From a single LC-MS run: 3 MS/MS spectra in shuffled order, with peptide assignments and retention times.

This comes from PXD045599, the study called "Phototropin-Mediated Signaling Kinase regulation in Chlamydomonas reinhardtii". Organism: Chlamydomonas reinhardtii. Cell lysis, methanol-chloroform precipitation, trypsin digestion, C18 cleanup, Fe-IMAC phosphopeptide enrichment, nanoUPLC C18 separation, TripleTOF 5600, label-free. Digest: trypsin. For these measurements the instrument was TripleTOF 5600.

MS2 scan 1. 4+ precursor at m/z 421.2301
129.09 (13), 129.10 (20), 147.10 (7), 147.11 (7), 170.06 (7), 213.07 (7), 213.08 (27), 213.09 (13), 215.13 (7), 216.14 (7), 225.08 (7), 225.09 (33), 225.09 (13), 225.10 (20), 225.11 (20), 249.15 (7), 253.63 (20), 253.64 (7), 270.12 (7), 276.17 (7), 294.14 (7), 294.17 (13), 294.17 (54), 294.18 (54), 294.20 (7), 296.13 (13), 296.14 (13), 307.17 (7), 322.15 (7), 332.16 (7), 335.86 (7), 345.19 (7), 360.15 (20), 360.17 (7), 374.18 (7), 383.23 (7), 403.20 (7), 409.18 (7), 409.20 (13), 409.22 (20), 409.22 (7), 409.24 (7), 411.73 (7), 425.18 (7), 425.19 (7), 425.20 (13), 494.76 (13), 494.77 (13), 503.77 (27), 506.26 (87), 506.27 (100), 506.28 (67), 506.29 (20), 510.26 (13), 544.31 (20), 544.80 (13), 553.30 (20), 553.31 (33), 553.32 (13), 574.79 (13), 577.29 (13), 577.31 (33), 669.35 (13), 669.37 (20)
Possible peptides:
1) SHAEKPLVGSVAPDFK - almost certain, 99%
Labelled peaks: 294.18: y2 +FK, 409.20: y3 +D, 506.26: y4 +P, 253.63: y4²⁺, 577.31: y5 +A, 225.10: b2 +SH, 296.13: b3 +A, 425.18: b4 +E, 307.17: b9³⁺, 503.77: b10²⁺ +S, 553.30: b11²⁺ +V, 276.17: y2-H2O, 494.77: b10-H2O²⁺, 360.15: internal PDF
Eluted at 55.1 min

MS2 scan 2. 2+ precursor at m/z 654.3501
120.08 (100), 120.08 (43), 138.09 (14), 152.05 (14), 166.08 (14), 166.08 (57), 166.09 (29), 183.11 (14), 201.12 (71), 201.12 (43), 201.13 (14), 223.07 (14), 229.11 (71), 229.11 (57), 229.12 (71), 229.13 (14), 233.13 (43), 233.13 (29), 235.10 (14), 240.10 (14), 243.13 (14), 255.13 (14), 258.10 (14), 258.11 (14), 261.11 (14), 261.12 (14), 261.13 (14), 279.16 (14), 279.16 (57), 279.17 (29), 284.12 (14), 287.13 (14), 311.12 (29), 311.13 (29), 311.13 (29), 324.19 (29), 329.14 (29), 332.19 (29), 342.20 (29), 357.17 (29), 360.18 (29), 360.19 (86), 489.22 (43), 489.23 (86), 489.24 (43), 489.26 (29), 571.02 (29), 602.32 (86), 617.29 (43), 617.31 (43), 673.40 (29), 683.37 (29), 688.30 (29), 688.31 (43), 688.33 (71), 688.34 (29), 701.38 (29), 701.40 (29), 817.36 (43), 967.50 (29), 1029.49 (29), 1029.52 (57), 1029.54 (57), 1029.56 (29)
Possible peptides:
1) EVLPYVEQALF - almost certain, 99%
Labelled peaks: 166.09: y1 +F, 279.17: y2 +L, 229.12: b2 +EV, 342.20: b3 +L, 602.32: b5 +PY, 701.38: b6 +V, 1029.52: b9 +EQA, 324.19: b3-H2O, 201.12: a2, 360.19: internal PYV, 688.33: internal PYVEQA, 120.08: immonium F
Eluted at 94.0 min

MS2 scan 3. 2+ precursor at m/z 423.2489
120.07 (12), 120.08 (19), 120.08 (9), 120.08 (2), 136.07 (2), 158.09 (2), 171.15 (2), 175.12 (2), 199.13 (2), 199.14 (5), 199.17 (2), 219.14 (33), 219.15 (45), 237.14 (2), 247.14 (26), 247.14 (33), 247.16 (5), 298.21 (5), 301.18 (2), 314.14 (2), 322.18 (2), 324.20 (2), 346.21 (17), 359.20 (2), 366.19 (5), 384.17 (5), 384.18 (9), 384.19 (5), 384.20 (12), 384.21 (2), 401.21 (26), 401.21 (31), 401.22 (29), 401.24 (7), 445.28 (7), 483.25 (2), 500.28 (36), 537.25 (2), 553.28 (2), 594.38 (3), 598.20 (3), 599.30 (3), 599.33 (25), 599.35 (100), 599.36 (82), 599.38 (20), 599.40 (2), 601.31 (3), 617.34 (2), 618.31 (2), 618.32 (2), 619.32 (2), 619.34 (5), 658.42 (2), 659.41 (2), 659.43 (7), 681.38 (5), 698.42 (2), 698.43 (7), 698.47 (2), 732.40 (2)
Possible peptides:
1) FVVVPER - almost certain, 98%
Labelled peaks: 175.12: y1 +R, 401.21: y3 +PE, 500.28: y4 +V, 599.35: y5 +V, 698.42: y6 +V, 247.14: b2 +FV, 346.21: b3 +V, 445.28: b4 +V, 158.09: y1-NH3, 384.19: y3-NH3, 483.25: y4-NH3, 681.38: y6-NH3, 219.15: a2, 298.21: internal VVV, 120.08: immonium F
Eluted at 54.2 min